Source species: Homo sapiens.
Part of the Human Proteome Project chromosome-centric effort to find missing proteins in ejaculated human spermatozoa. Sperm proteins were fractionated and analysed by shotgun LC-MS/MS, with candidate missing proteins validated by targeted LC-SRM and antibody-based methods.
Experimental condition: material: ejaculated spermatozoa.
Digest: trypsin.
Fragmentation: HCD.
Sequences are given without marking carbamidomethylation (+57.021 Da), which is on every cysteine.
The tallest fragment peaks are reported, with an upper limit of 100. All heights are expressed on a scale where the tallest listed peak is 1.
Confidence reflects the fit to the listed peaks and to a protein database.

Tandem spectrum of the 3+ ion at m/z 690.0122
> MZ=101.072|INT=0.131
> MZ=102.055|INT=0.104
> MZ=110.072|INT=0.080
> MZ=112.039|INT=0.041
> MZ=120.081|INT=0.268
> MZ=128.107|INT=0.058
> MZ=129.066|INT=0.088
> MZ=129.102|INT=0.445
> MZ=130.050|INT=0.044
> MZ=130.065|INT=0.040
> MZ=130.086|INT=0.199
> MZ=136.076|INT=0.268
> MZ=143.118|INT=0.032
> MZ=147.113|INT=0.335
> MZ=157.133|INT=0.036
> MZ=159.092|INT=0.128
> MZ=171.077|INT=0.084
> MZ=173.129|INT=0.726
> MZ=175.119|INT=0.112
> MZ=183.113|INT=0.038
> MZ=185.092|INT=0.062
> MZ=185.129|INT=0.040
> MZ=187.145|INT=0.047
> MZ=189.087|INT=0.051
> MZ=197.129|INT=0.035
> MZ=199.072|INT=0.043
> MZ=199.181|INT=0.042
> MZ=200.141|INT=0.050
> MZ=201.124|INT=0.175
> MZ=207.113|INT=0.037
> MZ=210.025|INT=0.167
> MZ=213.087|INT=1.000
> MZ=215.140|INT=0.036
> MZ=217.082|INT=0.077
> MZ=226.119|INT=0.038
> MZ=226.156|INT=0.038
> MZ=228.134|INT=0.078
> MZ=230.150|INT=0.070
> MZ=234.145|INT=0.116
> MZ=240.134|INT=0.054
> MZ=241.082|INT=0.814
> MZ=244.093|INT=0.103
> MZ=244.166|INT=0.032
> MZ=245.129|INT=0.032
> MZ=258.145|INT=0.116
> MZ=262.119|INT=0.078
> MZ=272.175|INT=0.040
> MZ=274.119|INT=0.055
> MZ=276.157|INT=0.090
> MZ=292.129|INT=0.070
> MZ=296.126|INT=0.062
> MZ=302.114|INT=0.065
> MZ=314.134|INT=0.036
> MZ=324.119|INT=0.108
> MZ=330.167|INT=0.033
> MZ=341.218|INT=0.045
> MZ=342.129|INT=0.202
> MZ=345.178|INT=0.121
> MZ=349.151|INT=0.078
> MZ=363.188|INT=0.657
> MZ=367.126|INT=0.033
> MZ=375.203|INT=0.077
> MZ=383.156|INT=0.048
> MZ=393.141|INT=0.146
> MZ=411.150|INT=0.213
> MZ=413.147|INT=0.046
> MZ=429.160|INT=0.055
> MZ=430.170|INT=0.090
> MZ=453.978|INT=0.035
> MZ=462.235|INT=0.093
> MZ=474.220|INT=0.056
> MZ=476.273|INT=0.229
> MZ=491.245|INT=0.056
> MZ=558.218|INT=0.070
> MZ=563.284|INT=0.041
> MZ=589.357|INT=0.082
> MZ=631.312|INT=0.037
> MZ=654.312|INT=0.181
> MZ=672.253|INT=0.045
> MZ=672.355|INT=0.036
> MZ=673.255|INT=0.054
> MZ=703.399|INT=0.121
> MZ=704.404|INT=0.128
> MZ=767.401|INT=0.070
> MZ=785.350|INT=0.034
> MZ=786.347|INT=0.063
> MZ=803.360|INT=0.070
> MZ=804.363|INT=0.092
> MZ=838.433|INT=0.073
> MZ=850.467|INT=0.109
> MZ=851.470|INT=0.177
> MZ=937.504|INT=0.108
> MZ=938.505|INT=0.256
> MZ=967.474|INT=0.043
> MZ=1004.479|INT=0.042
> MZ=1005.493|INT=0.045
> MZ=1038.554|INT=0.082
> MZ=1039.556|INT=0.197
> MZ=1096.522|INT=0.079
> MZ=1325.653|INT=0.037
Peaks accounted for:
* 101.072 = immonium Q
* 102.055 = immonium E
* 129.102 = y1-H2O
* 130.086 = y1-NH3
* 136.076 = immonium Y
* 147.113 = y1
* 159.092 = immonium W
* 173.129 = a2
* 183.113 = b2-H2O
* 201.124 = b2
* 234.145 = y2
* 345.178 = y3-H2O
* 363.188 = y3
* 430.170 = QDW internal
* 474.220 = y4-NH3
* 491.245 = y4
* 654.312 = y5
* 767.401 = y6
* 838.433 = y7
* 967.474 = y8
* 1096.522 = y9
* 1325.653 = y11
Possible sequences: {"SIQDWITKEEAIYQESK": 0.99}
Monoisotopic mass: 2067.0161 Da; Intensity explained: 35%; Protein: Sperm-associated antigen 17 (SPAG17, Q6Q759); Residues: 856-872; Measured neutral mass: 2067.015 Da